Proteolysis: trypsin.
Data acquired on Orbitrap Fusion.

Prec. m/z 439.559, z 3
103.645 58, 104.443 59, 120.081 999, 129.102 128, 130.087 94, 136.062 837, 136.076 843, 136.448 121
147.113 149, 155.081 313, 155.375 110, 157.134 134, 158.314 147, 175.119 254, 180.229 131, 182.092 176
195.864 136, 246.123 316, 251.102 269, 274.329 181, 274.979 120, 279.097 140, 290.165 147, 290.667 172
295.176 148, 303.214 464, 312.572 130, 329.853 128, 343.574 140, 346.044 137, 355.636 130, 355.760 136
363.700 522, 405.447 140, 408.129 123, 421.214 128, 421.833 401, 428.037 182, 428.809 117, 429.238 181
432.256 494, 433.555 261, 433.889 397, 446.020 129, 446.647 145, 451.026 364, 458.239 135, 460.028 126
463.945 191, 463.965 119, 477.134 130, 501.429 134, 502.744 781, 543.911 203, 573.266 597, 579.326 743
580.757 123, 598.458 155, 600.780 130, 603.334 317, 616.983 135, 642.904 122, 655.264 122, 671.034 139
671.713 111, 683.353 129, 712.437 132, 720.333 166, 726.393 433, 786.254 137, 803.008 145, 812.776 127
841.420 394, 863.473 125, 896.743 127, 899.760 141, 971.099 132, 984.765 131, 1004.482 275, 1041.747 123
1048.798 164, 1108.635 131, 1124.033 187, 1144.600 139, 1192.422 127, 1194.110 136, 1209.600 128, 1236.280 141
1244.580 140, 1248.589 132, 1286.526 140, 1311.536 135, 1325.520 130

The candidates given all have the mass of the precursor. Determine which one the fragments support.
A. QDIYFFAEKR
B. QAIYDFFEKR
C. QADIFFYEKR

B - QAIYDFFEKR. Series b and y, matched ions: 3 for A, 11 for B and 3 for C.

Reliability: 0.99
Peak labels:
mz,ion
175.119,y1
303.214,y2
432.256,y3
579.326,y4
290.165,y4++
726.393,y5
363.700,y5++
841.420,y6
421.214,y6++
1004.482,y7
502.744,y7++
182.092,b2-H2O
295.176,b3-H2O
458.239,b4-H2O
573.266,b5-H2O
720.333,b6-H2O
433.555,prec-H2O+++
251.102,YD-CO internal
279.097,YD internal
120.081,imm F
136.076,imm Y
433.889,prec-H2O+++ 13C